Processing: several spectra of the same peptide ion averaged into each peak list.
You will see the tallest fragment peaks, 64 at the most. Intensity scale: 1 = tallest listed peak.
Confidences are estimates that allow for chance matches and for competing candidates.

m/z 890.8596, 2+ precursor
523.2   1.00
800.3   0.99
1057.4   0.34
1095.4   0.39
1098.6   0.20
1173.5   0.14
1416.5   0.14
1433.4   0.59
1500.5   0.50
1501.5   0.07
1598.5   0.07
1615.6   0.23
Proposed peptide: TVFNFDQENYNQDM[+15.9949] (0.99)
Modified residues: oxidation on M14 | Formula: C76H105N19O29S | Theoretical neutral mass: 1779.7046 Da | Intensity explained: 93%
Fragment matches:
y4: 523.2
y6: 800.3
y8: 1057.4
b9: 1095.4
y11-NH3: 1416.5
y11: 1433.4
b12: 1500.5
b12 isotope: 1501.5
b13-NH3: 1598.5
b13: 1615.6

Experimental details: Sample source (organism): Plasmodium falciparum. For these spectra the fragmentation method was CID. Low-resolution MS/MS; allow 0.5 m/z on fragment masses.